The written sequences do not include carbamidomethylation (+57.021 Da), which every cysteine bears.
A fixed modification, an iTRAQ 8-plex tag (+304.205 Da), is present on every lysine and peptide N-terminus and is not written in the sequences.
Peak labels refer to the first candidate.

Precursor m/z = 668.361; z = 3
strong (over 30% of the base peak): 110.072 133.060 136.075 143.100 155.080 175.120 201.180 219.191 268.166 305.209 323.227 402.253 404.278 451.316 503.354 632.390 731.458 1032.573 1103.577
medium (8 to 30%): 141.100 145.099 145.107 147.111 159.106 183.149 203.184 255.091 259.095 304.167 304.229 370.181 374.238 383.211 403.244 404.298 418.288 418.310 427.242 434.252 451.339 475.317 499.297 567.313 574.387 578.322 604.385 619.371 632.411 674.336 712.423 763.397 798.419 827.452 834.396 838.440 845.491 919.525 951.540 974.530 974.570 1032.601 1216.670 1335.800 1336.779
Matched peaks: 133.060 y1, 499.297 y5, 404.278 b1, 503.354 b2, 632.390 b3, 731.458 b4, 845.491 b5, 974.530 b6, 1103.577 b7, 1216.670 b8, 268.166 internal-PGL, 305.209 whole tag
Assignment: VVEVNEELNSSPGLVN, probability 99%
Molecular formula: C79[13C]7H143N22[15N]O31
Bond coverage: 10 of 15
Protein: Glycine cleavage system H protein (Ahy_A04g020187, A0A445DHE6)
Location: 100-115
Observed mass: 2002.061 Da
Stretches of unproven order: N9-S11, P12-V15

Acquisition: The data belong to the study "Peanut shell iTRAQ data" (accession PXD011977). Sample species: Arachis hypogaea. The sample: run type: fraction series; material: shell; extract: high-pH reversed-phase peptide fraction; itraq channels: mixed treatment conditions. Protein digestion was performed with trypsin. Acquired on TripleTOF 5600.